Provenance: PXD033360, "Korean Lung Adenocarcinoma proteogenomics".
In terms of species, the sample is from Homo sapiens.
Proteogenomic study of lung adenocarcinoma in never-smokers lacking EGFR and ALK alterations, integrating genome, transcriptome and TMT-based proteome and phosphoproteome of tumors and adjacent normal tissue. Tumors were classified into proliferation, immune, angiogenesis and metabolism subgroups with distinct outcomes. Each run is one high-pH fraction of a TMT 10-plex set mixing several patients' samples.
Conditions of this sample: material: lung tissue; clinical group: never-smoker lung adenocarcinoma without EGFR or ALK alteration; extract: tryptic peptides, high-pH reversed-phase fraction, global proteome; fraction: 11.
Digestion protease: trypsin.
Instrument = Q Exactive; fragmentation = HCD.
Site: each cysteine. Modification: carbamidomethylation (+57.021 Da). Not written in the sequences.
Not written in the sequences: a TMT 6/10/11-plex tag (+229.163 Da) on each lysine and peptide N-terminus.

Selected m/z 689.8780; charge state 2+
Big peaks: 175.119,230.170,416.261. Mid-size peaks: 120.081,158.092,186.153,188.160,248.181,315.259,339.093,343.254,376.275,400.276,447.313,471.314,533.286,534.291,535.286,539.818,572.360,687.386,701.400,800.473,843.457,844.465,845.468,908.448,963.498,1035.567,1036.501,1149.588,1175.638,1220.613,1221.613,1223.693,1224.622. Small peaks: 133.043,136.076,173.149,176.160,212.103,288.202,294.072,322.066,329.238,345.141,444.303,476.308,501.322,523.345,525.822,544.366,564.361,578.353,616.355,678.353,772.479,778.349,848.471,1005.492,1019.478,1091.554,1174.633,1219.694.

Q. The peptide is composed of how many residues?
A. Residues: 9.

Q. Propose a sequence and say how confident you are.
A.
#1 IQTEFDQLR (confident, 99%)

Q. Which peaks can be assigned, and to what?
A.
230.170 → whole tag
175.119 → y1+
416.261 → y3+
343.254 → b1+
315.259 → a1+
963.498 → b6+
701.400 → b4+
120.081 → immonium F
471.314 → b2+
1036.501 → y8+
158.092 → y1-NH3+
572.360 → b3+
908.448 → y7+
288.202 → y2+
848.471 → b5+
678.353 → y5+
1091.554 → b7+
1019.478 → y8-NH3+
544.366 → a3+

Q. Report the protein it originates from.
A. E3 ubiquitin-protein ligase TRIM34 (TRIM34, Q9BYJ4), residues 183 to 191.

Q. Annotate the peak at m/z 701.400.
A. m/z 701.400 is due to b4+, that is, the first 4 residues (IQTE), charge 1+.

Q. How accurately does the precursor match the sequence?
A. Using the theoretical m/z of 689.8800, one obtains an error of -3.0 ppm.